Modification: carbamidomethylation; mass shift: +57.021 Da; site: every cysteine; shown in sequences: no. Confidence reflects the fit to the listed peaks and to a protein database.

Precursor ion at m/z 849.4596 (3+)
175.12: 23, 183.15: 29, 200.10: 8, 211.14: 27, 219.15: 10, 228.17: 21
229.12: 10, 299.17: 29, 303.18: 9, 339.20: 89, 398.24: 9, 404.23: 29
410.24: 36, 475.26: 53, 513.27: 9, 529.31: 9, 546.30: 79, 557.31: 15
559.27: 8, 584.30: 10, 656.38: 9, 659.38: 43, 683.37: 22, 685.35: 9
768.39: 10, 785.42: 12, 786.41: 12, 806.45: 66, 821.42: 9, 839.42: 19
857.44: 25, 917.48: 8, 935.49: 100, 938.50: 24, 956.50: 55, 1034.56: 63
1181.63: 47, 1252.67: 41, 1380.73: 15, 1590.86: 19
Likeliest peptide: LGQVDATTAVPLQAFVEFLAATQR (confidence 99%)
Elemental formula: C115H184N30O35
Intensity explained: 91%
Cleavages seen: 19 of 23
Source protein: Acyl-[acyl-carrier-protein]--UDP-N-acetylglucosamine O-acyltransferase (lpxA, Q1LNE6)
Position in protein: 240-263
Organism: Cupriavidus metallidurans
Termini: one end was not made by the enzyme
Peak identities: y1 at 175.12, int(PL-CO) at 183.15, int(QA) at 200.10, int(PL) at 211.14, int(VE) at 229.12, b3 at 299.17, y2 at 303.18, int(PLQ) at 339.20, b4 at 398.24, y3 at 404.23, int(PLQA) at 410.24, y4 at 475.26, b5 at 513.27, y5 at 546.30, int(PLQAF) at 557.31, b6 at 584.30, int(PLQAFV) at 656.38, y6 at 659.38, b7 at 685.35, b8-H2O at 768.39, y7 at 806.45, b9-H2O at 839.42, b9 at 857.44, y8-H2O at 917.48, y8 at 935.49, b10-H2O at 938.50, b10 at 956.50, y9 at 1034.56, y10 at 1181.63, y11 at 1252.67, y12 at 1380.73, y14 at 1590.86

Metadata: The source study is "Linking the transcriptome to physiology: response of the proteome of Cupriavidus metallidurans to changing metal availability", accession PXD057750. The analysed material came from Cupriavidus metallidurans CH34. The proteins were cleaved with trypsin. Instrument: Orbitrap Exploris 480, HCD.